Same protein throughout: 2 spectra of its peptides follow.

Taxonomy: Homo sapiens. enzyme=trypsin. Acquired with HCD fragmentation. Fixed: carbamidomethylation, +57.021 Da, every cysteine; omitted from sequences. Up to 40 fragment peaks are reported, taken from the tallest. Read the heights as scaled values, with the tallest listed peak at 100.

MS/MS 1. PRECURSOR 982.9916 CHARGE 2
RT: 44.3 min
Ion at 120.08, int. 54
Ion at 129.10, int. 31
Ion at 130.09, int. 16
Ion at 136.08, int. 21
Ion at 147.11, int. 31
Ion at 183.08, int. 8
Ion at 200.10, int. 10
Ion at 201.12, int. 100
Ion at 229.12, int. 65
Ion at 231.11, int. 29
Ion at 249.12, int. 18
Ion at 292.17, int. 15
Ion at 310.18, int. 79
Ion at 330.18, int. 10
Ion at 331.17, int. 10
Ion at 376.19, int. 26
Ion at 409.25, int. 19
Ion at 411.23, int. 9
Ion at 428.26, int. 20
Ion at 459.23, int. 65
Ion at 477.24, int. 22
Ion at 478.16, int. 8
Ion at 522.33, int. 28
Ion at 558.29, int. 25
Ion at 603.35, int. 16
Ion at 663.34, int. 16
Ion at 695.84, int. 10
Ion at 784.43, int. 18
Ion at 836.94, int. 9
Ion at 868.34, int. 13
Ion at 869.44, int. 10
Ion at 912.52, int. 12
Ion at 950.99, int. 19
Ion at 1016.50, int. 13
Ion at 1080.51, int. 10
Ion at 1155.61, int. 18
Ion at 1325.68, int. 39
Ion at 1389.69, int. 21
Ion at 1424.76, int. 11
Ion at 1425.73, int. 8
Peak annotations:
mz,ion
147.11,y1
310.18,y2
409.25,y3
522.33,y4
784.43,y6
912.52,y7
1155.61,y9
1389.69,y11
229.12,b2
376.19,b3
477.24,b4
663.34,b6
129.10,y1-18
130.09,y1-17
292.17,y2-18
1325.68,y11-64
459.23,b4-18
558.29,b5-18
201.12,a2
950.99,precursor-64^2
231.11,internal FT-18
249.12,internal FT
478.16,internal SM[+15.9949]NE
120.08,imm F
136.08,imm Y
Ranked matches: {"DIFTVSM[+15.9949]NEKFDLVYK": "99%"}

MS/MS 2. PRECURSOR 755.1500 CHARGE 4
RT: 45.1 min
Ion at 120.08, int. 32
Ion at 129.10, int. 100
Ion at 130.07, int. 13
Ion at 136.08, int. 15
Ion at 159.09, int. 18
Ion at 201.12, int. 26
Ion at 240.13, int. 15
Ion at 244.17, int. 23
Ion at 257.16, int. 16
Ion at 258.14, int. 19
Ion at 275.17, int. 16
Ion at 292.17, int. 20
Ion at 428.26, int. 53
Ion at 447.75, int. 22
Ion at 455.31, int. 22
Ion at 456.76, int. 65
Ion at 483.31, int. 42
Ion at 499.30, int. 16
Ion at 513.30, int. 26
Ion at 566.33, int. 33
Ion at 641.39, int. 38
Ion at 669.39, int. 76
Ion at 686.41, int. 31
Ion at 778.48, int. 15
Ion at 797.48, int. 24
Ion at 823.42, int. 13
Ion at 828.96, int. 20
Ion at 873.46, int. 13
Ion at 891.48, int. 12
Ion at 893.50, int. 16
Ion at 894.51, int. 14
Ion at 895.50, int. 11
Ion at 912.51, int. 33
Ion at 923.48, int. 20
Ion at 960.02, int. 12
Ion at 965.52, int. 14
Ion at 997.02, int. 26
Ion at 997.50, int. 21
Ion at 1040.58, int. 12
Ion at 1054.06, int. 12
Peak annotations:
mz,ion
275.17,y2
566.33,y4
778.48,y6
1040.58,y8
823.42,y13^2
923.48,y15^2
997.02,y16^2
483.31,b5
669.39,b6
797.48,b7
912.51,b8
456.76,b8^2
513.30,b9^2
129.10,y1-18
257.16,y2-18
258.14,y2-17
891.48,y15-64^2
447.75,b8-18^2
455.31,a5
641.39,a6
201.12,internal TV
292.17,internal YK
428.26,internal LWK
120.08,imm F
136.08,imm Y
159.09,imm W
Ranked matches: {"GRVGLWKDIFTVSM[+15.9949]NEKFDLVYKQK": "90%"}

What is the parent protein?
Sulfotransferase 4A1 (SULT4A1, Q9BR01).

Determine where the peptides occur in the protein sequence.
GRVGLWKDIFTVSMNEKFDLVYKQK (248-272), DIFTVSMNEKFDLVYK (255-270).

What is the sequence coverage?
Covered: 25 of 284 residues = 9%.